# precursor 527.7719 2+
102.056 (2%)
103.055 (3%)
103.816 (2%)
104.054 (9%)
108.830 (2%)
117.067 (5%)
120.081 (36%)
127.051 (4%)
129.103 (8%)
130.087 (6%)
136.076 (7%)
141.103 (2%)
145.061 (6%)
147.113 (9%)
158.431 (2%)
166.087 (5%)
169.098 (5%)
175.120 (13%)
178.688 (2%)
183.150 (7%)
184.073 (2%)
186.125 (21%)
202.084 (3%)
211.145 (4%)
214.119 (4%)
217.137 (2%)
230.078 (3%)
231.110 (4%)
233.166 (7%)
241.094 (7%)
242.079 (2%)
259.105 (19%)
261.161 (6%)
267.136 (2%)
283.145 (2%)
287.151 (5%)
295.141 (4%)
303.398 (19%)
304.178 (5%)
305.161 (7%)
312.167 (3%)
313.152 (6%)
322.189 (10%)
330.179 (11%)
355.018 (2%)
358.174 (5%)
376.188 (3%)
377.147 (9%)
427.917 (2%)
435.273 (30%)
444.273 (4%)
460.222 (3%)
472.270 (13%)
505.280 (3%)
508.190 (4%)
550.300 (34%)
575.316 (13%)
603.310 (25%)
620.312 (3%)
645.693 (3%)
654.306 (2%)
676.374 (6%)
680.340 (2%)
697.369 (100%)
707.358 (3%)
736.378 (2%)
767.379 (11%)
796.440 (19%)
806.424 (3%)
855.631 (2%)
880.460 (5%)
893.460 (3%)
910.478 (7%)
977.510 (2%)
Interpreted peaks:
y1	175.120
y2	322.189
y3	435.273
y4	550.300
y5	697.369
y6	796.440
y7	910.478
b2	145.061
b3	259.105
b4	358.174
y2-H2O	304.178
y2-NH3	305.161
y5-NH3	680.340
y7-NH3	893.460
b2-H2O	127.051
b3-H2O	241.094
b3-NH3	242.079
a2	117.067
a3	231.110
a4	330.179
internal SN-H2O	184.073
internal NV-CO	186.125
internal SN	202.084
internal NV	214.119
internal IF-CO	233.166
internal IF	261.161
internal FDI	376.188
imm F	120.081
Matches:
1. GSNVFDIFR (near certain)
Modifications: none; Theoretical neutral mass: 1053.5243 Da; Bond coverage: 7 of 8; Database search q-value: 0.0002; Taxon: Drosophila melanogaster; Measured neutral mass: 1053.529 Da; Termini: one end was not made by the enzyme

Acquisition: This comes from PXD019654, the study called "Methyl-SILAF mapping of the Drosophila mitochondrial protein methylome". The sample material stems from Drosophila melanogaster. enzyme=trypsin. The fragments were produced by HCD.